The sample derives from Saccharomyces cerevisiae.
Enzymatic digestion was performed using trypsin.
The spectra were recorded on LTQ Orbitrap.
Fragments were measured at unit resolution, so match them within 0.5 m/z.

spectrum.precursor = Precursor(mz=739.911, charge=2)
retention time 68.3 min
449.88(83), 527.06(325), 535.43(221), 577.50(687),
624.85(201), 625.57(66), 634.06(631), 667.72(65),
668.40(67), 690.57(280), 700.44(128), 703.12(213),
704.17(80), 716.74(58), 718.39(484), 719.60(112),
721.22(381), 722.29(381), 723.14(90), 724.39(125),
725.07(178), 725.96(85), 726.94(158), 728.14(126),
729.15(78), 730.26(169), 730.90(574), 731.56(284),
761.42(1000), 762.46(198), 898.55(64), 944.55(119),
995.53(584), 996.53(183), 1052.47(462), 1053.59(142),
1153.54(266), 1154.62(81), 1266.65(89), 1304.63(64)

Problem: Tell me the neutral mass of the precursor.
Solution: Evaluating 2 × (m/z − 1.00728) gives 1477.807 Da.

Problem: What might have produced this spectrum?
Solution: VLLTGPHPEFNVR - very strong

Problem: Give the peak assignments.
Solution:
m/z 449.88: y7++
m/z 527.06: y9++
m/z 535.43: y4+
m/z 577.50: y10++
m/z 624.85: y11-H2O++
m/z 634.06: y11++
m/z 690.57: y12++
m/z 700.44: b7-H2O+
m/z 718.39: b7+
m/z 730.90: precursor-H2O++
m/z 761.42: y6+
m/z 762.46: y6+ 13C
m/z 898.55: y7+
m/z 944.55: b9+
m/z 995.53: y8+
m/z 996.53: y8+ 13C
m/z 1052.47: y9+
m/z 1053.59: y9+ 13C
m/z 1153.54: y10+
m/z 1154.62: y10+ 13C
m/z 1266.65: y11+
m/z 1304.63: b12+

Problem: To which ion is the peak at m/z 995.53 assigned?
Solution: The ion at m/z 995.53 is y8+, corresponding to the last 8 residues (PHPEFNVR), charge 1+.

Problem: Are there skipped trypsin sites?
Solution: None were missed.